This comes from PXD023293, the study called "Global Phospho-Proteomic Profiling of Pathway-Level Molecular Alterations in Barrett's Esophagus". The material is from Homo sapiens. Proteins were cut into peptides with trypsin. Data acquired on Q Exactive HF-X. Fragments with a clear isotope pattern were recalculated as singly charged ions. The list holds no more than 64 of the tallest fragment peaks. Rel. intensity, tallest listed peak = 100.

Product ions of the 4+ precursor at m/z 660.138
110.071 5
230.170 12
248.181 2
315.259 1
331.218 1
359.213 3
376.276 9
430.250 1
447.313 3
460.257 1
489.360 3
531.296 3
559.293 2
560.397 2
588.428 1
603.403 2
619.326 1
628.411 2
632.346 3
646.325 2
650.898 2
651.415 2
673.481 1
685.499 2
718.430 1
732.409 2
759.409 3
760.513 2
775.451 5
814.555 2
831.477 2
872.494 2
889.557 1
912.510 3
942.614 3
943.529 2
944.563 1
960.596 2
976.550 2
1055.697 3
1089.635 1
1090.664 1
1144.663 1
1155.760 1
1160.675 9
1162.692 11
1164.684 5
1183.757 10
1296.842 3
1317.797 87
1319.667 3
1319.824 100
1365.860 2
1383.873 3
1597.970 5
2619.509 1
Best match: [TMT6plex]-K[TMT6plex]VQQLQISVDQHGDNLK[TMT6plex]
Conf.: almost certain, 99%
Modified residues: a TMT 6/10/11-plex tag on the N-terminus, a TMT 6/10/11-plex tag on K1 and a TMT 6/10/11-plex tag on K17 | Chemical formula: C107[13C]12H200N29[15N]3O34 | Theoretical neutral mass: 2636.5218 Da | Explained intensity: 22% | Bond coverage: 13 of 16 | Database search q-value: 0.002 | Protein match: Keratin, type II cytoskeletal 4 (KRT4, P19013) | Residues: 333-349 | Species: Homo sapiens | Measured neutral mass: 2636.523 Da | Cleavage: one end was not made by the enzyme | Order not fixed by the main ion series: K1-Q3, V9-D10
Fragment matches:
  376.276 y1 +K[TMT6plex]
  489.360 y2 +L
  603.403 y3 +N
  718.430 y4 +D
  775.451 y5 +G
  912.510 y6 +H
  814.555 b3 +[TMT6plex]-K[TMT6plex]VQ
  942.614 b4 +Q
  1055.697 b5 +L
  1183.757 b6 +Q
  1296.842 b7 +I
  1383.873 b8 +S
  1597.970 b10 +VD
  619.326 y9-NH3^2
  1365.860 b8-H2O
  1155.760 a6
  110.071 Imm-H
  230.170 intact tag